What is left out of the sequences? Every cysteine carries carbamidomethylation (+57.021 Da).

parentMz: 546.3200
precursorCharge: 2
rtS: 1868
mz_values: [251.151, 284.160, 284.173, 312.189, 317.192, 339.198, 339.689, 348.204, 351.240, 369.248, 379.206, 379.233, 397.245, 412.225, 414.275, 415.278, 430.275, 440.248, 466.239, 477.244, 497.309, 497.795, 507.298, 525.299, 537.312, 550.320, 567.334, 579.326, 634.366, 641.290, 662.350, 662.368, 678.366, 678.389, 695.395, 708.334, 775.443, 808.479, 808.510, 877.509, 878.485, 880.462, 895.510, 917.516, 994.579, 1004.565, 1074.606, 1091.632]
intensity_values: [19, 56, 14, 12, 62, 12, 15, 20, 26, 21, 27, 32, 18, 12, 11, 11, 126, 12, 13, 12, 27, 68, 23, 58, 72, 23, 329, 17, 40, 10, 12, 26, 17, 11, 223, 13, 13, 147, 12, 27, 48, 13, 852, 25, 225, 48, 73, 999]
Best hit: PVSLQHLAAR, probability 99%
Theoretical neutral mass: 1090.6247 Da | Mass error: +0.7 ppm | Explained intensity: 92% | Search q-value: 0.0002 | Organism: Caulobacter vibrioides | Cleavage: one end was not made by the enzyme
What each peak is: 251.151: internal HL, 284.160: b3, 284.173: y5(2+), 317.192: y3, 339.689: y6-NH3(2+), 348.204: y6(2+), 369.248: a4, 379.206: internal LQH, 379.233: b4-H2O, 397.245: b4, 430.275: y4, 466.239: internal SLQH, 497.309: a5, 497.795: y9(2+), 507.298: b5-H2O, 525.299: b5, 537.312: precursor-H2O(2+), 550.320: y5-NH3, 567.334: y5, 634.366: a6, 662.368: b6, 678.366: y6-NH3, 695.395: y6, 775.443: b7, 808.479: y7, 877.509: y8-H2O, 878.485: y8-NH3, 895.510: y8, 917.516: b9, 994.579: y9, 1091.632: precursor

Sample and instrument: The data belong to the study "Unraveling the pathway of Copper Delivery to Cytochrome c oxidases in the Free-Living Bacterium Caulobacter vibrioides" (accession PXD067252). The sample was prepared from Caulobacter vibrioides NA1000. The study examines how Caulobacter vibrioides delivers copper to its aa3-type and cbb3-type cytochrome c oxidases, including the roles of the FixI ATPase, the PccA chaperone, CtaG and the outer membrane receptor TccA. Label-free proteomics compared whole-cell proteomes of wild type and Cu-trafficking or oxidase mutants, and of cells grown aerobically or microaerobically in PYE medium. Sample conditions: strain: NA1000; material: whole cells. Enzyme used for proteolysis: trypsin. For these measurements the instrument was timsTOF Pro.